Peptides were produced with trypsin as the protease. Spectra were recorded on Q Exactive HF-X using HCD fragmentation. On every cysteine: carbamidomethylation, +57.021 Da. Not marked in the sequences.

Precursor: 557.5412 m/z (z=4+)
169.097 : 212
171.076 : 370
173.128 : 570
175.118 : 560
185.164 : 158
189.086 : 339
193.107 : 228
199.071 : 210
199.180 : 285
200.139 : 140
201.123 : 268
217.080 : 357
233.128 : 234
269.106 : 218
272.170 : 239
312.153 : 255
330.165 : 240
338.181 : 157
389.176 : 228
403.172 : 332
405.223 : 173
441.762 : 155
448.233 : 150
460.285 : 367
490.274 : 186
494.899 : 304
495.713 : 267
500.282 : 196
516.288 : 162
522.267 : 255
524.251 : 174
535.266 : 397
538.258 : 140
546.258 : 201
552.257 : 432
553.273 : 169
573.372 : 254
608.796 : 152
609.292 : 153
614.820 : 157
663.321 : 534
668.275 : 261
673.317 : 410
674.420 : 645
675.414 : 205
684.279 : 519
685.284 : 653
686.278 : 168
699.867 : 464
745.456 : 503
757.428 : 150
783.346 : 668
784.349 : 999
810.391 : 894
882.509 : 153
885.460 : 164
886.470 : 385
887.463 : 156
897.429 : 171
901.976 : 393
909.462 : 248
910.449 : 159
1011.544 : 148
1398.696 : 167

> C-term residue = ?
R = arginine.

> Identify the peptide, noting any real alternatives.
HMNLGDHANLIEHATLATIR
Match confidence: 99%

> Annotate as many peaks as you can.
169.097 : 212 unknown
171.076 : 370 unknown
173.128 : 570 unknown
175.118 : 560 y1+
185.164 : 158 unknown
189.086 : 339 unknown
193.107 : 228 unknown
199.071 : 210 unknown
199.180 : 285 unknown
200.139 : 140 unknown
201.123 : 268 unknown
217.080 : 357 unknown
233.128 : 234 unknown
269.106 : 218 b2+
272.170 : 239 unknown
312.153 : 255 unknown
330.165 : 240 unknown
338.181 : 157 unknown
389.176 : 228 unknown
403.172 : 332 b7++
405.223 : 173 unknown
441.762 : 155 y8++
448.233 : 150 unknown
460.285 : 367 y4+
490.274 : 186 unknown
494.899 : 304 b13+++
495.713 : 267 b9++
500.282 : 196 unknown
516.288 : 162 unknown
522.267 : 255 unknown
524.251 : 174 unknown
535.266 : 397 unknown
538.258 : 140 unknown
546.258 : 201 unknown
552.257 : 432 b10++
553.273 : 169 unknown
573.372 : 254 y5+
608.796 : 152 b11++
609.292 : 153 unknown
614.820 : 157 unknown
663.321 : 534 unknown
668.275 : 261 b6+
673.317 : 410 b12++
674.420 : 645 y6+
675.414 : 205 unknown
684.279 : 519 unknown
685.284 : 653 unknown
686.278 : 168 unknown
699.867 : 464 unknown
745.456 : 503 y7+
757.428 : 150 unknown
783.346 : 668 unknown
784.349 : 999 unknown
810.391 : 894 unknown
882.509 : 153 y8+
885.460 : 164 unknown
886.470 : 385 unknown
887.463 : 156 unknown
897.429 : 171 unknown
901.976 : 393 unknown
909.462 : 248 unknown
910.449 : 159 unknown
1011.544 : 148 y9+
1398.696 : 167 unknown